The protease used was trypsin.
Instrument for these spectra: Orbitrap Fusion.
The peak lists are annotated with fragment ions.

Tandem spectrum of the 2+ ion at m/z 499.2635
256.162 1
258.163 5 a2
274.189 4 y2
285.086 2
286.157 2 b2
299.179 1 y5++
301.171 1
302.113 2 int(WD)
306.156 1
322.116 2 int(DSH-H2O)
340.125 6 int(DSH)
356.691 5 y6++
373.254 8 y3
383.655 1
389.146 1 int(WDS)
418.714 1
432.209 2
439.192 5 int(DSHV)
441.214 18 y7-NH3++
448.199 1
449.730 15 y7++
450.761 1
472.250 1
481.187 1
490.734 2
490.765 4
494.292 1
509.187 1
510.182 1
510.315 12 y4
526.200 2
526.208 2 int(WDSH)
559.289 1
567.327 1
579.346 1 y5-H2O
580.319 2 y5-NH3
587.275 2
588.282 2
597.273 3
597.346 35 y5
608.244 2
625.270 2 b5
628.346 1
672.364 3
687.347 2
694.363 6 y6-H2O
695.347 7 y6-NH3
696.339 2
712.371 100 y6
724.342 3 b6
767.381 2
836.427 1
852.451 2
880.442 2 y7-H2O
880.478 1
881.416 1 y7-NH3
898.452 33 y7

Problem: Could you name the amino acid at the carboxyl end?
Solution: R = arginine.

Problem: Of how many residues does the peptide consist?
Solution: It contains 8 residues.

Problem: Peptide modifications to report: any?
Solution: No, none to report.

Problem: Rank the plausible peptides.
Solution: {"VWDSHVVR": "99%"}

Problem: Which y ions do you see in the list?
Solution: y2, y3, y4, y5, y6 and y7.

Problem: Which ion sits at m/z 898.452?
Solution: The peak at m/z 898.452 is the ion y7, which here means the last 7 residues (WDSHVVR), charge 1+.

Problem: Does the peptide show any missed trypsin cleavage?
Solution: The peptide contains none.

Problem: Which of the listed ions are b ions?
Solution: b2, b5 and b6.